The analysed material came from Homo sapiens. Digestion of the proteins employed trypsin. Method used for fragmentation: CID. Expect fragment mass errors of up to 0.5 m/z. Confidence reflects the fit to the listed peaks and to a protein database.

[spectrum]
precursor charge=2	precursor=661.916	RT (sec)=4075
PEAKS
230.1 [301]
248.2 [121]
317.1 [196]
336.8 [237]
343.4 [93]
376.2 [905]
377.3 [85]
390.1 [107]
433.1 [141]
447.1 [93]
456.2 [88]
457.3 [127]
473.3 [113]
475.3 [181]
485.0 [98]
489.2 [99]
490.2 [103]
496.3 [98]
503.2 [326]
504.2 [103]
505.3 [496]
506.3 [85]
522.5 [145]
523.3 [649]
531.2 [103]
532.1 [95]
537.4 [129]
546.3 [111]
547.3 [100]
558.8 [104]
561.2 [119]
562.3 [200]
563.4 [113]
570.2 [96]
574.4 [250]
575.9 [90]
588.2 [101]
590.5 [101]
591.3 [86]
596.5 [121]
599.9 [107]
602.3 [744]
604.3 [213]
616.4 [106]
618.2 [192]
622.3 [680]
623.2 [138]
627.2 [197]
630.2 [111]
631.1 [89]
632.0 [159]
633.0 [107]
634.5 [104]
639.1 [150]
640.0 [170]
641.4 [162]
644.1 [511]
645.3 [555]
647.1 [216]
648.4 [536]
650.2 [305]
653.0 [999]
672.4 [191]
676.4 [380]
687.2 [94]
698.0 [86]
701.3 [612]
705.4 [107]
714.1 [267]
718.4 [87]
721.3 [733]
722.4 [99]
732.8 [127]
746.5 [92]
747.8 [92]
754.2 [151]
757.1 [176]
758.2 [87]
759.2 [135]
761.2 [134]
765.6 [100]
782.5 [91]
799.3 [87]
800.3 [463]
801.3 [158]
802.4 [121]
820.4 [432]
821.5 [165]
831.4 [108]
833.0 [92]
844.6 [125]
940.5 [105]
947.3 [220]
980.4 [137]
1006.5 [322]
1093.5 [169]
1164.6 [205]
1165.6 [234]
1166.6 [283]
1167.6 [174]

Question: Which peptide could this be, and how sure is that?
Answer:
1. [TMT6plex]-SWVVVFK[TMT6plex] (high)

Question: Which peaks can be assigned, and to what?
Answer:
  376.2 y1
  523.3 y2
  622.3 y3
  721.3 y4
  820.4 y5
  1006.5 y6
  317.1 b1
  503.2 b2
  602.3 b3
  701.3 b4
  800.3 b5
  505.3 y2-H2O
  604.3 y3-H2O
  475.3 a2
  574.4 a3
  653.0 p-H2O(2+)
  377.3 y1 isotope
  504.2 b2 isotope
  506.3 y2-H2O isotope
  623.2 y3 isotope
  722.4 y4 isotope
  801.3 b5 isotope
  821.5 y5 isotope

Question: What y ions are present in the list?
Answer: y1, y2, y3, y4, y5 and y6.

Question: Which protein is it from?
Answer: Clathrin coat assembly protein AP180 (SNAP91, O60641), residues 71 to 77 (not unique: other genes encoding it, 1).